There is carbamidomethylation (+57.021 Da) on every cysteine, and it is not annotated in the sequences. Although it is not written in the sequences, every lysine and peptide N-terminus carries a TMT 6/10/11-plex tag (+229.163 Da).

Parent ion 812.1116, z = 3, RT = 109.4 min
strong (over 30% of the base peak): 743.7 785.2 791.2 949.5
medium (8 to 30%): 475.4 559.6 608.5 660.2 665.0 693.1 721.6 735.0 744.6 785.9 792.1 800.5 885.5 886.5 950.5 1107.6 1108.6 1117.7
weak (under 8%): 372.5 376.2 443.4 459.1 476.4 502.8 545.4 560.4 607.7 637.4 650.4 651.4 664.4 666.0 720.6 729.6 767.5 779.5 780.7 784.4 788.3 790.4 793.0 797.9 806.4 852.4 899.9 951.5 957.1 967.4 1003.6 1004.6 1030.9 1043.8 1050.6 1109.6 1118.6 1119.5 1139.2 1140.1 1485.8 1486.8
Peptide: VREEIFNPLGTPSQNM[Oxidation]K
Confidence in the match: 99%
Modified residues: oxidation on M16 | Elemental formula: C101[13C]8H178N26[15N]2O32S | Bonds covered: 8 of 16 | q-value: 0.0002 | From protein: Interferon-induced GTP-binding protein Mx2 (MX2, P20592) | Residues: 592-608 | Protein's organism: Homo sapiens
Annotated peaks: y1 (376.2), y6^2 (475.4), b7^2 (559.6), y3 (637.4), b9^2 (664.4), b10^2 (693.1), b11^2 (743.7), y5 (852.4), y6 (949.5), b6 (1003.6), y7 (1050.6), y8 (1107.6), y8 M+1 (1108.6), b7 (1117.7), b7 M+1 (1118.6), b11 (1485.8)

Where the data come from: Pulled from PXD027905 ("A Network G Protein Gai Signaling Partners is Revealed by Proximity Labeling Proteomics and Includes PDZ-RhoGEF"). The sample was sourced from Homo sapiens. The digestion used trypsin. Fragmentation by CID; spectra measured on Orbitrap Fusion. Fragment masses are of low resolution, good to about 0.5 m/z.